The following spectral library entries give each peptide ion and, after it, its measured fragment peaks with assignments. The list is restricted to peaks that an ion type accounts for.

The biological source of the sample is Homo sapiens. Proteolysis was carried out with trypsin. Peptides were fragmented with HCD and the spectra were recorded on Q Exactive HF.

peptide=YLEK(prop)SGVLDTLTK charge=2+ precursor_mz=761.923
129.103 14 y1-H2O
130.087 8 y1-NH3
136.076 67 imm. Y
147.113 10 y1
215.140 6 TL internal
243.133 5 LE internal
248.161 19 y2
249.160 87 a2
272.161 7 K(prop)S internal
277.155 42 b2
296.161 27 EK(prop)-H2O internal
314.171 17 EK(prop) internal
329.183 12 K(prop)SG internal
361.245 9 y3
406.197 10 b3
427.255 10 LEK(prop) internal
462.293 22 y4
559.324 8 y10 2+
577.321 26 y5
590.316 8 b4
680.390 4 y12 2+
690.408 29 y6
789.467 8 y7
846.494 48 y8
915.514 6 y9-H2O
933.527 100 y9
1117.647 35 y10
1228.677 12 y11-H2O
1246.688 31 y11
Confidence: high

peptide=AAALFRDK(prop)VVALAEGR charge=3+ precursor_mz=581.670
120.081 10 imm. F
143.082 36 b2
157.134 17 AL-CO internal
171.114 5 VA internal
175.119 11 y1
185.129 11 AL internal
214.119 27 b3
215.115 5 y2-NH3
232.140 26 y2
256.167 4 AAL internal
256.202 5 K(prop)V-CO internal
284.197 10 K(prop)V internal
361.184 10 y3
432.221 37 y4
465.266 11 b8 2+
514.798 4 b9 2+
545.305 39 y5
603.322 4 FRDK(prop) internal
616.342 71 y6
635.372 6 y11 2+
708.904 56 y12 2+
715.410 53 y7
745.402 6 b7
765.444 39 y13 2+
800.963 100 y14 2+
814.478 9 y8
836.478 10 y15 2+
929.522 21 b8
1000.598 15 a9
1028.597 28 b9
1127.664 4 b10
1198.697 9 b11
Confidence: high

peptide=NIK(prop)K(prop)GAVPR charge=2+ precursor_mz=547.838
86.097 100 imm. L/I
112.087 9 imm. R-NH3
175.119 52 y1
200.140 65 a2
228.135 10 b2
255.146 9 y2-NH3
272.172 44 y2
369.253 8 K(prop)K(prop) internal
371.241 10 y3
412.256 22 b3
434.275 24 y7 2+
499.300 64 y5
683.422 66 y6
867.544 73 y7
Confidence: high

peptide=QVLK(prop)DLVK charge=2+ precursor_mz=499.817
72.082 42 imm. V
84.045 11 imm. Q-NH3
84.082 41 imm. K-NH3
86.097 100 imm. L/I
101.072 11 a1
129.103 28 y1-H2O
130.087 30 y1-NH3
147.113 66 y1
200.140 45 a2
201.124 28 DL-CO internal
210.124 12 b2-H2O
211.108 7 b2-NH3
228.135 11 b2
229.118 10 DL internal
246.182 17 y2
298.213 11 LK(prop) internal
300.156 7 K(prop)D internal
359.268 15 y3
386.254 27 y6 2+
413.241 33 LK(prop)D internal
474.294 38 y4
490.812 92 precursor-H2O 2+
512.311 6 VLK(prop)D internal
526.325 9 LK(prop)DL internal
622.357 40 b5-H2O
623.348 21 b5-NH3
658.416 56 y5
735.444 31 b6-H2O
771.501 72 y6
834.507 14 b7-H2O
870.568 9 y7
Confidence: high